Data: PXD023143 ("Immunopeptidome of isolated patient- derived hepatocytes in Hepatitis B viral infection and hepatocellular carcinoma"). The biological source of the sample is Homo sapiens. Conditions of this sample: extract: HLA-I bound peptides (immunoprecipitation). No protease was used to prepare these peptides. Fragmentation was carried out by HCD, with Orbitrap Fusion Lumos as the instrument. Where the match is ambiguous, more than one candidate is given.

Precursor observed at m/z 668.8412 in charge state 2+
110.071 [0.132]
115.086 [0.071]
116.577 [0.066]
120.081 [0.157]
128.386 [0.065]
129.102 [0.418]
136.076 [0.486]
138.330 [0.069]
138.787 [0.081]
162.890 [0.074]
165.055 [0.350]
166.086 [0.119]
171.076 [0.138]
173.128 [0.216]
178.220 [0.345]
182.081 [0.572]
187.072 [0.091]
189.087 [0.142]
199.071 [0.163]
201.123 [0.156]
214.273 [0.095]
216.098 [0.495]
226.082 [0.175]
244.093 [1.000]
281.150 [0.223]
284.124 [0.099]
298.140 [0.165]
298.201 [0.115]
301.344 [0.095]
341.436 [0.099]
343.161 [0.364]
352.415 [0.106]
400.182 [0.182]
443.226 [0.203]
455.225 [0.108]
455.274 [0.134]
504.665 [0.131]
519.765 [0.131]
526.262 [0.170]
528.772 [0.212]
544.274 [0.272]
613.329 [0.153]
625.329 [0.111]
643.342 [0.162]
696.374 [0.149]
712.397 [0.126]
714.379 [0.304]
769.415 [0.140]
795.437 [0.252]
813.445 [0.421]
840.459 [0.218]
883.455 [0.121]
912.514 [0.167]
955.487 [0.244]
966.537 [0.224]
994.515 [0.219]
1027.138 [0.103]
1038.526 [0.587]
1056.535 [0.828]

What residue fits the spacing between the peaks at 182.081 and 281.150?
The distance between the peaks is 99.069, which fits the residue mass of valine (V), 99.068.

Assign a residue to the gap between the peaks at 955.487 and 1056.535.
The gap comes to 101.048. The residue that fits is threonine (T), residue mass 101.048.

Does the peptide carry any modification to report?
No.

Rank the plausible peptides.
NEVGLKQADTVY
Confidence: 99%

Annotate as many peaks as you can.
Imm-Y 136.076
internal TV-CO 173.128
y1 182.081
internal AD 187.072
internal TV 201.123
a2 216.098
b2-H2O 226.082
b2 244.093
y2 281.150
b3 343.161
b4 400.182
internal KQAD 443.226
b10-H2O^2 519.765
b10^2 528.772
b7 769.415
b8 840.459
b9 955.487
y9 994.515
b10-H2O 1038.526
b10 1056.535

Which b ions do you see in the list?
b2, b3, b4, b7, b8, b9 and b10.